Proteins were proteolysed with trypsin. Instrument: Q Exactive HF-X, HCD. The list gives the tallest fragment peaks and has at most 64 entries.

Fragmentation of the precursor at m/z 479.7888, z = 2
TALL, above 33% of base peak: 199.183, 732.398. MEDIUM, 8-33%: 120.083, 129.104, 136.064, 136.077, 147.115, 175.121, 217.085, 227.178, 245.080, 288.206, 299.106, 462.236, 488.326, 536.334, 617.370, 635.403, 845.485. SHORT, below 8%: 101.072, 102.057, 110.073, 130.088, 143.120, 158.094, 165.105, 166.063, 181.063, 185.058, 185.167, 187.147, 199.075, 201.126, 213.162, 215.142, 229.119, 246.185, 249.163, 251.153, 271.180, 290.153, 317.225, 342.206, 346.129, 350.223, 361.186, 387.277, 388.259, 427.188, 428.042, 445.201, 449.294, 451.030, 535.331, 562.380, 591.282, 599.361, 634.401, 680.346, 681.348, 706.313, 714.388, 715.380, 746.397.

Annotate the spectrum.
y1 +R (175.121) | y2 +I (288.206) | y3 +V (387.277) | y4 +T (488.326) | y5 +E (617.370) | y6 +D (732.398) | y7 +I (845.485) | b2 +II (227.178) | b3 +D (342.206) | y1-17 (158.094) | y2-17 (271.180) | y5-18 (599.361) | y6-18 (714.388) | a2 (199.183) | VI-28 internal (185.167) | TV internal (201.126) | VI internal (213.162) | DE-28 internal (217.085) | ID internal (229.119) | DE internal (245.080) | DET internal (346.129) | DETV internal (445.201) | E immonium (102.057)

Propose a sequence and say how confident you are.
IIDETVIR (secure)
Likely interfering peptide: IHVVLGNDETGER (3+, m/z 480.25): b2 (251.153) | b3 (350.223) | y3 (361.186) | b4 (449.294) | y4 (462.236) | b5 (562.380) | y5 (591.282) | y6 (706.313)